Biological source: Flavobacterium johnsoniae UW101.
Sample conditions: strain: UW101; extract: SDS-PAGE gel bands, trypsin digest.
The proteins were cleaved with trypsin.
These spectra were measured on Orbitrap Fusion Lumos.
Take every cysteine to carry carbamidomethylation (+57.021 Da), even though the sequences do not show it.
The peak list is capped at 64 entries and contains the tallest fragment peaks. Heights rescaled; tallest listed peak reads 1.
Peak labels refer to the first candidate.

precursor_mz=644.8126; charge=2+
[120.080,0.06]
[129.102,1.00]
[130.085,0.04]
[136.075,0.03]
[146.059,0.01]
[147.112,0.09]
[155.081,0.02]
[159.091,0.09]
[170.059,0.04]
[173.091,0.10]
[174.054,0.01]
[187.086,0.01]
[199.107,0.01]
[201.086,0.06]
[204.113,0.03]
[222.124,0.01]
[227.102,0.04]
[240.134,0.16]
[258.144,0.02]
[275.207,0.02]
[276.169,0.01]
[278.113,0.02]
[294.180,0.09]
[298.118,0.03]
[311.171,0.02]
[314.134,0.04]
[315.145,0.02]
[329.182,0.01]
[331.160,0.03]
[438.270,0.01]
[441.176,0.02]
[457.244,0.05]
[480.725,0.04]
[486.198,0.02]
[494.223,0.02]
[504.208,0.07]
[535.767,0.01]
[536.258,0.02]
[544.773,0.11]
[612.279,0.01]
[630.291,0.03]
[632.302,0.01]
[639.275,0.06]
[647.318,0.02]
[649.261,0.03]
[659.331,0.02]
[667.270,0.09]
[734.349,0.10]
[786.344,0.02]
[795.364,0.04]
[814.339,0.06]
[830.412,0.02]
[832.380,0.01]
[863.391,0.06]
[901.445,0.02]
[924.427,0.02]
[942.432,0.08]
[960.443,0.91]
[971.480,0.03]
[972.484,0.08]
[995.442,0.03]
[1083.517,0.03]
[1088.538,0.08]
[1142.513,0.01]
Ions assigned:
120.08,imm(F)
129.10,y1-H2O
130.09,y1-NH3
136.08,imm(Y)
147.11,y1
159.09,imm(W)
173.09,a2
199.11,int. PE-CO
201.09,b2
227.10,int. PE
240.13,int. EK-H2O
258.14,int. EK
276.17,y2-H2O
278.11,int. SW(kyn)
294.18,y2
311.17,b3-H2O
314.13,int. PES
329.18,b3
441.18,int. SW(kyn)Y
457.24,y3
480.73,y7^2
504.21,int. PESW(kyn)
535.77,y8-H2O^2
536.26,y8-NH3^2
544.77,y8^2
630.29,y4-NH3
647.32,y4
667.27,int. PESW(kyn)Y
734.35,y5
814.34,int. PESW(kyn)YF
832.38,b7
863.39,y6
942.43,y7-H2O
960.44,y7
995.44,b8
1088.54,y8
1142.51,b9
Suggested sequence: AEKPESW(kyn)YFK
Certainty: probable
PTMs: oxidation to kynurenine on W7
Theoretical neutral mass: 1287.6136 Da
Bond coverage: 8 of 9
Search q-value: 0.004
Protein match: Outer membrane protein beta-barrel domain-containing protein (Fjoh_1311, A5FKD0)
Location: 24-33
Order not shown by the fragments: A1-E2